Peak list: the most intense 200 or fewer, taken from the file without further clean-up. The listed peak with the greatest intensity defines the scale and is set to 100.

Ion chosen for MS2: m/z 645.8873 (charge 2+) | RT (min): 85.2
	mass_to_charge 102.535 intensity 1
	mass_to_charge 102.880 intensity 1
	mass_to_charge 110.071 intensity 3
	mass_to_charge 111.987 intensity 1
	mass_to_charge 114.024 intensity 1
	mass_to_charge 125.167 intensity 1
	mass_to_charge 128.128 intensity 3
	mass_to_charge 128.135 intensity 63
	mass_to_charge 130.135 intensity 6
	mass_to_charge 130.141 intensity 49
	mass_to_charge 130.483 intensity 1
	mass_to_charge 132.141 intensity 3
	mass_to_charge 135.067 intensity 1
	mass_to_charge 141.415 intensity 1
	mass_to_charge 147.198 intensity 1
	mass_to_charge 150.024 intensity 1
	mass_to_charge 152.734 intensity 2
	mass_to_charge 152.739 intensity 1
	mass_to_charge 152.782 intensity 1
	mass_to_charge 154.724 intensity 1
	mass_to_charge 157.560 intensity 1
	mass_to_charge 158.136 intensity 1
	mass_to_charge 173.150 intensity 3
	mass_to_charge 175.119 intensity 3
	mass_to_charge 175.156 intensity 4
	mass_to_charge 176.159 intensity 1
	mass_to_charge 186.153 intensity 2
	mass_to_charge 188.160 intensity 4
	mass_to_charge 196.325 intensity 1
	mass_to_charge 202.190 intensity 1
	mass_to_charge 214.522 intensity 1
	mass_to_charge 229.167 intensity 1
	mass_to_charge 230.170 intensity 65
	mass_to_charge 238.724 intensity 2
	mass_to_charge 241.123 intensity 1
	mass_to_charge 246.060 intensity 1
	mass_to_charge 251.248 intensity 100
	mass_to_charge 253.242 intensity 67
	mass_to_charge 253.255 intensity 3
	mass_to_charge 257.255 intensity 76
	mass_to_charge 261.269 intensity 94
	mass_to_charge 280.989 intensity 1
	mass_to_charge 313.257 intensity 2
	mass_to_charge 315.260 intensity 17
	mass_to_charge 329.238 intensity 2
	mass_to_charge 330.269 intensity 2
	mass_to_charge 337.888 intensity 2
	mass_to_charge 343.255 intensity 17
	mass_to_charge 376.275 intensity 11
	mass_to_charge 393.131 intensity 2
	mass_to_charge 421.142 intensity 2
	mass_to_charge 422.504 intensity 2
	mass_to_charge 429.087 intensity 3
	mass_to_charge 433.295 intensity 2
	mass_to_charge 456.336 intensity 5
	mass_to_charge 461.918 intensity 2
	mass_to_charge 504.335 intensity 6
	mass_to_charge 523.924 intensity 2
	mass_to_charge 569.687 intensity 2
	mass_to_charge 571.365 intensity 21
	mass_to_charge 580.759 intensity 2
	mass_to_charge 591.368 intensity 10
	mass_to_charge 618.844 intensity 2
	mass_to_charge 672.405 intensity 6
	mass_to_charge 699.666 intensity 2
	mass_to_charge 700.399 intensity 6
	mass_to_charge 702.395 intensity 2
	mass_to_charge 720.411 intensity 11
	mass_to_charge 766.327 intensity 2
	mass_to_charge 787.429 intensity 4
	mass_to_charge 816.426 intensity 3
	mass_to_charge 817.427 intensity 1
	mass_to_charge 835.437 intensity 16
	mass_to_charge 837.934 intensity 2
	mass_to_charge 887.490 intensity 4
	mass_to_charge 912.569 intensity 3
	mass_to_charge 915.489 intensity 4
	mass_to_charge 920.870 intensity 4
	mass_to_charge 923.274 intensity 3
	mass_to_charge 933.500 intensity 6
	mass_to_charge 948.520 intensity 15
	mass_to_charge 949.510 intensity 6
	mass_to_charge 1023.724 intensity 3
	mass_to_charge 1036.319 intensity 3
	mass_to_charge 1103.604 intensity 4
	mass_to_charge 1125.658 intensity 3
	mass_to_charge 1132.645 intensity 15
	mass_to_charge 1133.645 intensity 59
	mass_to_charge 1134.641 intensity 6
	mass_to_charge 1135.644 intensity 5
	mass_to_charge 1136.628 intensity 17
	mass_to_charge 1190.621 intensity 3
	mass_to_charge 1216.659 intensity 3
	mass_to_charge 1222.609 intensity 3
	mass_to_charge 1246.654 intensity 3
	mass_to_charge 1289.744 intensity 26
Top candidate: [TMT6plex]-IIDESQK[TMT6plex]
How sure: 0.98
Molecular formula: C51[13C]8H101N11[15N]2O18 | Calculated mass: 1289.7597 Da | Explained intensity: 34% | Bonds covered: 6 of 6 | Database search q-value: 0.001 | Neutral mass: 1289.760 Da
What each peak is: tag ion 230.170, reporter ion 128.135, reporter ion 130.141, b3 571.365, b1 343.255, a1 315.260, y5 835.437, y6 948.520, y1 376.275, y4 720.411, y3 591.368, b4 700.399, y2 504.335, reporter ion 130.135, b2 456.336, b6 915.489, reporter ion 128.128, y4-H2O 702.395

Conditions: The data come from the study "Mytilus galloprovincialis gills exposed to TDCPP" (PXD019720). The origin of the sample is Mytilus galloprovincialis. The sample: run type: fraction series; material: gills; mixed conditions: control, solvent control (acetone) and TDCPP 10 µg/L at 7 and 28 days; extract: high pH reversed-phase peptide fraction; fraction: fraction 3. The digestion used trypsin. These spectra were measured on LTQ Orbitrap Elite.